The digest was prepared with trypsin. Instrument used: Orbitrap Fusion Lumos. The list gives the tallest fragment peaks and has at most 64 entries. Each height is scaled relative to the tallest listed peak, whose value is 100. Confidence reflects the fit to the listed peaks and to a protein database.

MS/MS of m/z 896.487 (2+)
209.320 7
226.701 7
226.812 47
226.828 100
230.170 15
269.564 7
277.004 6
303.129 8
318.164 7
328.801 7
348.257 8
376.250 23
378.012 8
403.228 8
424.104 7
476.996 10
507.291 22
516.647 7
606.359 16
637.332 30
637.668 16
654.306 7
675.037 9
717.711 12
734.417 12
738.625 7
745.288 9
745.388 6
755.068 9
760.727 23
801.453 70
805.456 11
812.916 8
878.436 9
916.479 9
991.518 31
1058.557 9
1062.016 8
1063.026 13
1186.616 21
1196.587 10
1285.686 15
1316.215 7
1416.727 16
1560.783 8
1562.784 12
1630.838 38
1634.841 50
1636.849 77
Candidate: [+304.2071]-AMVQAADLGTNIQR 99%
Modifications: a TMTpro tag on the N-terminus | Calculated monoisotopic mass: 1790.9634 Da | Matched intensity: 30% | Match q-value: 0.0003 | Observed mass: 1790.959 Da | Order not shown by the fragments: L8-R14
Interpreted peaks: 348.257 (a1+), 376.250 (b1+), 507.291 (b2+), 606.359 (b3+), 734.417 (b4+), 801.453 (y7+), 805.456 (b5+), 916.479 (y8+), 991.518 (b7+), 1058.557 (y10+), 1186.616 (y11+), 1285.686 (y12+), 1416.727 (y13+)